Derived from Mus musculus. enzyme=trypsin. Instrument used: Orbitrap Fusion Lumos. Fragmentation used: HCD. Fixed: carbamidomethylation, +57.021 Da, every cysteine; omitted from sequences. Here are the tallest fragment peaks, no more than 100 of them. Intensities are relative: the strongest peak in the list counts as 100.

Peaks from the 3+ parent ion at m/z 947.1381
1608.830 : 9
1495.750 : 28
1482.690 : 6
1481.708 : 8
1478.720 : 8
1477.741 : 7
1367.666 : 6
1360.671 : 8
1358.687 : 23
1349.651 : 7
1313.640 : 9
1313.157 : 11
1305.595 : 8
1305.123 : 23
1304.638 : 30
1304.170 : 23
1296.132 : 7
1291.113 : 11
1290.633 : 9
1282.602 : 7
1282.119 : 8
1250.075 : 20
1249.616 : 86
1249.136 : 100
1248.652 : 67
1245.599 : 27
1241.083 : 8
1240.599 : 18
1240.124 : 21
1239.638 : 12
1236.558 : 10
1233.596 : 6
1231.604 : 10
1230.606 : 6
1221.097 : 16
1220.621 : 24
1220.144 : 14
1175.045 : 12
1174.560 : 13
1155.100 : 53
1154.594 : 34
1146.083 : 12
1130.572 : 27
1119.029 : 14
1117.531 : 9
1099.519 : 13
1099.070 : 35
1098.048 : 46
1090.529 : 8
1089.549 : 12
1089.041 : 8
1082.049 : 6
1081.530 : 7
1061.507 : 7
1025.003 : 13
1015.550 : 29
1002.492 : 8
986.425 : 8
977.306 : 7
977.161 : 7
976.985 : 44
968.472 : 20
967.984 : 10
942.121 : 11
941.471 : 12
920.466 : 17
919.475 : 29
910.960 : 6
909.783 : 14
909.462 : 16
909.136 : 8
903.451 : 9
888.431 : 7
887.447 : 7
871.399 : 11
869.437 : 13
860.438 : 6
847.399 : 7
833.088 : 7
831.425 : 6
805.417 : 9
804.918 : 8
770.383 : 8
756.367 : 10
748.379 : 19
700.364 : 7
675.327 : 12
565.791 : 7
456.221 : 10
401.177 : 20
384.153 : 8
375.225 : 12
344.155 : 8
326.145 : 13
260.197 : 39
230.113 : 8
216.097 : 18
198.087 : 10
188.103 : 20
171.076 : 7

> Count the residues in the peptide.
Residue count: 24.

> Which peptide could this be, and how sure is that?
* NTQGMLK[GG]DTQLHLDDALRGQDDLK	near certain, 99%

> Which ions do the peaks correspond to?
m/z 260.197: y2
m/z 375.225: y3
m/z 675.327: y6
m/z 831.425: y7
m/z 1015.550: y9
m/z 1130.572: y10
m/z 565.791: y10++
m/z 1245.599: y11
m/z 1358.687: y12
m/z 1495.750: y13
m/z 748.379: y13++
m/z 1608.830: y14
m/z 804.918: y14++
m/z 919.475: y16++
m/z 976.985: y17++
m/z 1098.048: y18++
m/z 1154.594: y19++
m/z 216.097: b2
m/z 344.155: b3
m/z 401.177: b4
m/z 887.447: b7
m/z 1481.708: b12
m/z 1477.741: y13-H2O
m/z 1478.720: y13-NH3
m/z 860.438: y15-NH3++
m/z 910.960: y16-NH3++
m/z 967.984: y17-H2O++
m/z 968.472: y17-NH3++
m/z 1089.041: y18-H2O++
m/z 1089.549: y18-NH3++
m/z 1146.083: y19-NH3++
m/z 1239.638: y21-H2O++
m/z 1240.124: y21-NH3++
m/z 198.087: b2-H2O
m/z 326.145: b3-H2O
m/z 384.153: b4-NH3
m/z 869.437: b7-H2O
m/z 188.103: a2
m/z 941.471: prec-NH3+++
m/z 230.113: TQ internal
m/z 805.417: y14++ 13C
m/z 1155.100: y19++ 13C

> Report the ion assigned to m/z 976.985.
The m/z 976.985 peak is y17++, meaning the last 17 residues (DTQLHLDDALRGQDDLK), charge 2+.

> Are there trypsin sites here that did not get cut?
Missed sites: 1, after R18.

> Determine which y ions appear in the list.
y2, y3, y6, y7, y9, y10, y11, y12, y13, y14, y16, y17, y18 and y19.